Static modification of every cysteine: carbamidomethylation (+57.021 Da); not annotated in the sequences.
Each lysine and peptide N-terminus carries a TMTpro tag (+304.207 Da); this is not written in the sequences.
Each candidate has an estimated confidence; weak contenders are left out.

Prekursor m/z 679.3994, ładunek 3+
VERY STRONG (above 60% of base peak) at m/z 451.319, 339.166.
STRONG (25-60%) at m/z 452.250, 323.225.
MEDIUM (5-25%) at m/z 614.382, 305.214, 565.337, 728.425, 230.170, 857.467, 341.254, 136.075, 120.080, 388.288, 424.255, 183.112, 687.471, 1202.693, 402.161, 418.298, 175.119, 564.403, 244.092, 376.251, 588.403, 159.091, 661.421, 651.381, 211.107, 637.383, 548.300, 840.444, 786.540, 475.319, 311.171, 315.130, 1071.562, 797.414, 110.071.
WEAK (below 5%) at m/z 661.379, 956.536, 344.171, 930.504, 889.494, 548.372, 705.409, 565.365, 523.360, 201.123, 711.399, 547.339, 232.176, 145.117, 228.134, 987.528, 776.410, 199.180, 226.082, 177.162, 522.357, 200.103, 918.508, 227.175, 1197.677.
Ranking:
#1 AVLVVLGPWCADK (0.99)
Intensity explained: 25% | Cleavages seen: 8 of 12 | Protein: Endoribonuclease Dicer (Dicer1, Q8R418) | Species: Mus musculus | Residues the ladder does not order: L6-W9, A11-D12
Peak identities:
451.32 y_1
637.38 y_3
797.41 y_4
376.25 b_1
475.32 b_2
588.40 b_3
687.47 b_4
786.54 b_5
159.09 imm W
305.21 cleaved tag

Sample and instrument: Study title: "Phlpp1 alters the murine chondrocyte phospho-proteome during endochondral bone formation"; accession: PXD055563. Derived from Mus musculus. Sample details: material: chondrocytes; extract: total protein (unenriched); fraction: 01. Protease for the digest: trypsin. Which instrument? Orbitrap Fusion Lumos.